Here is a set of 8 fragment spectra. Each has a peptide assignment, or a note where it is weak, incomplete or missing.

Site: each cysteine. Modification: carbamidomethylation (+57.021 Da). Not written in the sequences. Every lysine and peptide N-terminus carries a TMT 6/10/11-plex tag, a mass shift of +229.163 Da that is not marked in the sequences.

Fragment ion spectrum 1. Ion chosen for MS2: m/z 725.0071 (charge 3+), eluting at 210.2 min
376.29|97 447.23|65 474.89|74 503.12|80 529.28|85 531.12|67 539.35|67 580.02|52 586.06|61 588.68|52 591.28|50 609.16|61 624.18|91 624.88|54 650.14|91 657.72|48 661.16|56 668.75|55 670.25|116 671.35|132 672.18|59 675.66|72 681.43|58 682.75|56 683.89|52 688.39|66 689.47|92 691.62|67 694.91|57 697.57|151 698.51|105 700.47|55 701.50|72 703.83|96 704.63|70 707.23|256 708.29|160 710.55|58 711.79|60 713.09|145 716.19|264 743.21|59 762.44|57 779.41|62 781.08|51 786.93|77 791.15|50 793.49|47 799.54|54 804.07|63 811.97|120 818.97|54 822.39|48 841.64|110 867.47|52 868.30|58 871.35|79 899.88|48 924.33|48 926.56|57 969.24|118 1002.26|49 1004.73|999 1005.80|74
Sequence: AGLTM[+15.9949]NDIDAFEFHEAF [80%]
Fragment assignments: [(503.12, "y4"), (624.18, "b10^2"), (650.14, "y5"), (779.41, "y6"), (969.24, "b15^2"), (1004.73, "b16^2")]

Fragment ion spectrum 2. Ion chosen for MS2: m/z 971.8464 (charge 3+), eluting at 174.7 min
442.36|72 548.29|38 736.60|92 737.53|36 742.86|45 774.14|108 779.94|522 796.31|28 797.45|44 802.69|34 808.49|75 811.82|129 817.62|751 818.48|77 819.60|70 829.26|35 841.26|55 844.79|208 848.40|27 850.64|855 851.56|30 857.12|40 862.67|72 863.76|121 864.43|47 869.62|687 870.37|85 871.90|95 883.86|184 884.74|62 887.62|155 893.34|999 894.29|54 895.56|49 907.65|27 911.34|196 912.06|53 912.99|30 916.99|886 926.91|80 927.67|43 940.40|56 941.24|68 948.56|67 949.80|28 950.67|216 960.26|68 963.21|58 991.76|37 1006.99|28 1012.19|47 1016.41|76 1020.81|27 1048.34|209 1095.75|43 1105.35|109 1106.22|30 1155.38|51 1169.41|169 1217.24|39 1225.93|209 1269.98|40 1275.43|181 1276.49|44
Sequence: NHGVVM[+15.9949]PDANKENTLNQLVGAAF [98%]
Source protein: Methylmalonate-semialdehyde/malonate-semialdehyde dehydrogenase [acylating], mitochondrial (Aldh6a1, Q02253); Position in protein: 288-310; Cleavage: one end was not made by the enzyme; Order not shown by the fragments: N1-V5, M6-N10, K11-E12, N13-L15
Fragment assignments: [(736.60, "b5"), (737.53, "b5 iso1"), (779.94, "b17^3"), (817.62, "y13^2"), (850.64, "b19^3"), (869.62, "b20^3"), (883.86, "b12^2"), (893.34, "b21^3"), (916.99, "b22^3"), (1048.34, "b15^2"), (1105.35, "b16^2"), (1169.41, "b17^2"), (1225.93, "b18^2"), (1275.43, "b19^2")]

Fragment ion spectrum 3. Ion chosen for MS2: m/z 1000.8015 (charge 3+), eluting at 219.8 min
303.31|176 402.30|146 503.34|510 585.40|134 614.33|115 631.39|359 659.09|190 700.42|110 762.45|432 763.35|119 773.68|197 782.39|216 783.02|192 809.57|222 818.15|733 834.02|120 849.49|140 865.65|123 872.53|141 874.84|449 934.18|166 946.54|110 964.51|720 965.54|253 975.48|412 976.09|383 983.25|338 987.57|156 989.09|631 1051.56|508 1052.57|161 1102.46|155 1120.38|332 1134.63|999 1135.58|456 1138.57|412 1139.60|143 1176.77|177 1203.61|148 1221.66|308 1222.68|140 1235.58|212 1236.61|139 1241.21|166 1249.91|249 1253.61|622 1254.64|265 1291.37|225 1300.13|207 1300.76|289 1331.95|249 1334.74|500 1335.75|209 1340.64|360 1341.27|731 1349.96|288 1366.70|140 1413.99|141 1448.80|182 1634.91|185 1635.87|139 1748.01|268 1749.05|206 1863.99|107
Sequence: LLEDGDDFSLNDALDSSN[+0.9840]SMQTVQR [95%]
Source protein: Keratin, type I cytoskeletal 18 (Krt18, Q5BJY9); Position in protein: 376-400; Order not shown by the fragments: L1-E3, G5-D6
Fragment assignments: [(303.31, "y2"), (402.30, "y3"), (503.34, "y4"), (585.40, "b3"), (614.33, "y5-NH3"), (631.39, "y5"), (700.42, "b4"), (762.45, "y6"), (763.35, "y6 iso1"), (773.68, "b12-H2O^2"), (782.39, "b12^2"), (818.15, "b13^2"), (834.02, "y15^2"), (849.49, "y7"), (865.65, "b14-H2O^2"), (872.53, "b6"), (874.84, "b14^2"), (934.18, "y17^2"), (946.54, "y8-H2O"), (964.51, "y8"), (965.54, "y8 iso1"), (975.48, "b16^2"), (987.57, "b7"), (1051.56, "y9"), (1052.57, "y9 iso1"), (1120.38, "b19^2"), (1134.63, "b8"), (1135.58, "b8 iso1"), (1138.57, "y10"), (1139.60, "y10 iso1"), (1176.77, "b20-H2O^2"), (1203.61, "b9-H2O"), (1221.66, "b9"), (1222.68, "b9 iso1"), (1235.58, "y11-H2O"), (1249.91, "b21^2"), (1253.61, "y11"), (1254.64, "y11 iso1"), (1291.37, "b22-H2O^2"), (1300.13, "b22^2"), (1334.74, "b10"), (1335.75, "b10 iso1"), (1340.64, "b23-H2O^2"), (1349.96, "b23^2"), (1366.70, "y12"), (1413.99, "b24^2"), (1448.80, "b11"), (1634.91, "b13"), (1635.87, "b13 iso1"), (1748.01, "b14"), (1749.05, "b14 iso1")]

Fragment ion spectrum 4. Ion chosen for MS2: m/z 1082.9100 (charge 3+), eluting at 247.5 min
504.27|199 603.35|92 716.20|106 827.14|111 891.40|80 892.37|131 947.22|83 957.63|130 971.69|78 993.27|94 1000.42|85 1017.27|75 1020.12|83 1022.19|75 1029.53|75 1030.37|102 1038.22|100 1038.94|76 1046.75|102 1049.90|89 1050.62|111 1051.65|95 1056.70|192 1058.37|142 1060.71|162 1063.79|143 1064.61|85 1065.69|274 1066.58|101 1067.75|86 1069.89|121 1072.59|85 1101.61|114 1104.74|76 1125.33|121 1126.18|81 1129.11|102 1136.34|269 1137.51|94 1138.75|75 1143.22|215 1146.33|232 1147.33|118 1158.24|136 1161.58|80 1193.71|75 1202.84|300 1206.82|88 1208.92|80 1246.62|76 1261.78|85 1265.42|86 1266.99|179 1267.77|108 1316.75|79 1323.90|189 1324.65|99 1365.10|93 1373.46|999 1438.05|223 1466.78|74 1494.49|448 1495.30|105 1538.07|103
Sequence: VVHAVEVALATFNAESN[+0.9840]GSYLQLVEISR [30%]
Fragment assignments: [(504.27, "y4"), (603.35, "y5"), (891.40, "y16^2 or b15^2"), (957.63, "y8"), (1050.62, "y19^2"), (1246.62, "y11-H2O")]

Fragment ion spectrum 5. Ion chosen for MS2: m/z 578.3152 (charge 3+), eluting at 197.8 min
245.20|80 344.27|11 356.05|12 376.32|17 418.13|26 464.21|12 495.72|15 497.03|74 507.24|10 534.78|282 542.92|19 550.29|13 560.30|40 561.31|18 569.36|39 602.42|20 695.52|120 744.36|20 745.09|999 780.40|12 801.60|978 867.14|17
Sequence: M[+15.9949]LAEDELRDAVLL [90%]
Cleavage: one end was not made by the enzyme; Order not shown by the fragments: M1-A10
Fragment assignments: [(245.20, "y2"), (695.52, "b10^2"), (745.09, "b11^2"), (801.60, "b12^2")]

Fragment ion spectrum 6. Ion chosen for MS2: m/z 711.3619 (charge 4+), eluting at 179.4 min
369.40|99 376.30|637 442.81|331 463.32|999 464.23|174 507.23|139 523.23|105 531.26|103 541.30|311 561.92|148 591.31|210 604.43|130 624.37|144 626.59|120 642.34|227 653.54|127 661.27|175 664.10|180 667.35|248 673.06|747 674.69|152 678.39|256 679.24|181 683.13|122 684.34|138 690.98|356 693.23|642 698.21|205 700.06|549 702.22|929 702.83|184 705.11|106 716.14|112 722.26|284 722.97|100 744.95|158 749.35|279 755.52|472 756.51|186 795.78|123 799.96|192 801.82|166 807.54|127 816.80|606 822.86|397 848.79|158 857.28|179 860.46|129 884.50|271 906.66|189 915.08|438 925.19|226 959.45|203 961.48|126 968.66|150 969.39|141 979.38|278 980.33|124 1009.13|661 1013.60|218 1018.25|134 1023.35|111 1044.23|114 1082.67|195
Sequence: VLVTIEEDDTVM[+15.9949]EESVESQSK as its M+1 isotope [99%]
Source protein: N-acetylneuraminic acid synthase (Sialic acid synthase) (Predicted), isoform CRA_b (Nans_predicted, A6IJC3); Position in protein: 263-283; Order not shown by the fragments: V1-V3, M12-E13
Fragment assignments: [(376.30, "y1"), (463.32, "y2"), (464.23, "y2 iso1"), (541.30, "b3"), (561.92, "y8^2"), (591.31, "y3"), (642.34, "b4"), (673.06, "b10^2"), (678.39, "y4"), (700.06, "y10^2"), (749.35, "y11^2"), (755.52, "b5"), (756.51, "b5 iso1"), (799.96, "y12^2"), (807.54, "y5"), (860.46, "b13^2"), (884.50, "b6"), (915.08, "y14^2"), (925.19, "b14^2"), (968.66, "b15^2"), (979.38, "y15^2"), (1009.13, "b16-H2O^2"), (1013.60, "b7"), (1018.25, "b16^2"), (1044.23, "y16^2"), (1082.67, "b17^2")]

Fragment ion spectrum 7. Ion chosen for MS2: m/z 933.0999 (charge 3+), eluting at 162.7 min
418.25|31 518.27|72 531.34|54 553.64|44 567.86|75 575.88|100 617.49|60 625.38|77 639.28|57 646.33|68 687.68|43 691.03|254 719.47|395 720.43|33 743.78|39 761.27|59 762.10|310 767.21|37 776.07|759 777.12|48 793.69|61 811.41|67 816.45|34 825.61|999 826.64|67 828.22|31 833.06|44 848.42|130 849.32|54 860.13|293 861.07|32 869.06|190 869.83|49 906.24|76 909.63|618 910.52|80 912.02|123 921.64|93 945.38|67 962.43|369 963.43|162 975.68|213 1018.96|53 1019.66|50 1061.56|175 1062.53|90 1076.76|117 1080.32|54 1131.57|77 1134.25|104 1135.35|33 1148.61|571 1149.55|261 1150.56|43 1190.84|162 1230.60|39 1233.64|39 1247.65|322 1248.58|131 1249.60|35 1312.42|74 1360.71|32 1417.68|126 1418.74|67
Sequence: YMN[+0.9840]GHSDVVM[+15.9949]GLVSVNSDDLNER [65%]; YM[+15.9949]N[+0.9840]GHSDVVMGLVSVNSDDLNER [30%]
Positional isomers that this scan does not fully resolve.
Source protein: Cystathionine gamma-lyase (Cth, A0A0G2K3C5); Position in protein: 212-234
Fragment assignments for the first candidate: [(418.25, "y3"), (518.27, "b7^2"), (531.34, "y4"), (567.86, "b8^2"), (617.49, "b9^2"), (639.28, "b3"), (646.33, "y5"), (691.03, "b10^2"), (719.47, "b11^2"), (761.27, "y6"), (776.07, "b12^2"), (825.61, "b13^2"), (848.42, "y7"), (849.32, "y7 iso1"), (860.13, "b14-H2O^2"), (869.06, "b14^2"), (909.63, "b15-H2O^2"), (962.43, "y8"), (963.43, "y8 iso1"), (975.68, "b16^2"), (1018.96, "b17^2"), (1061.56, "y9"), (1062.53, "y9 iso1"), (1076.76, "b18^2"), (1131.57, "y10-NH3"), (1134.25, "b19^2"), (1148.61, "y10"), (1149.55, "y10 iso1"), (1190.84, "b20^2"), (1230.60, "y11-NH3"), (1233.64, "b9"), (1247.65, "y11 or b21^2"), (1360.71, "y12"), (1417.68, "y13"), (1418.74, "y13 iso1")]

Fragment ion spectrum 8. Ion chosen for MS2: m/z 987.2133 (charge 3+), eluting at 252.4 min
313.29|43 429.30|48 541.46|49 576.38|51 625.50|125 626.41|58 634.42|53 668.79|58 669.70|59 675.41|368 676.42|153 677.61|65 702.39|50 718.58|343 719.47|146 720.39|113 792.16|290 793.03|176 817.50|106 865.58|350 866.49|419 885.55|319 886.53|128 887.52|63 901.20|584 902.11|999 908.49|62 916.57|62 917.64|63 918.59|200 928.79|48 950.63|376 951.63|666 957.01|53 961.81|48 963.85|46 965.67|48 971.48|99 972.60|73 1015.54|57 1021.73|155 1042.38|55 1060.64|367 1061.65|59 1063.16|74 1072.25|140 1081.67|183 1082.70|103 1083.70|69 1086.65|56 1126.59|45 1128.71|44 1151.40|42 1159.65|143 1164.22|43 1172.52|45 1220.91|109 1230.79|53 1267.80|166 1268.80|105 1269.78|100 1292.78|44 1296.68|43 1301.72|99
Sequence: AQFVPLPVSVSVEFAVAATD[-18.0106]CIAK [85%]
Source protein: Alpha-2-HS-glycoprotein (AHSG, P12763); Position in protein: 188-211; Order not shown by the fragments: A1-F3, P5-L6, P7-V8, S9-V10, S11-E13, D20-A23
Fragment assignments: [(576.38, "b3"), (675.41, "b4"), (676.42, "b4 iso1"), (702.39, "y4-H2O"), (718.58, "b12-H2O^2"), (792.16, "b13^2"), (817.50, "y5"), (865.58, "b14^2"), (885.55, "b6"), (886.53, "b6 iso1"), (901.20, "b15^2"), (918.59, "y6"), (950.63, "b16^2"), (965.67, "b7-NH3"), (971.48, "y7-H2O"), (1021.73, "b18^2"), (1060.64, "y8"), (1061.65, "y8 iso1"), (1063.16, "b19-H2O^2"), (1072.25, "b19^2"), (1081.67, "b8"), (1082.70, "b8 iso1"), (1159.65, "y9"), (1230.79, "y10"), (1267.80, "b10"), (1268.80, "b10 iso1"), (1292.78, "b23^2")]

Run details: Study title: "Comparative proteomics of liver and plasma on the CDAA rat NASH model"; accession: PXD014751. The sample originates from Rattus norvegicus. Recorded for this sample: strain: Han Wistar (RjHan:WI); time: 12 weeks on diet; diet: CDAA and CSAA animals mixed in one TMT plex. Protease for the digest: trypsin. Note that the data were acquired on Orbitrap Fusion Lumos with CID fragmentation. Low-resolution MS/MS; allow 0.5 m/z on fragment masses.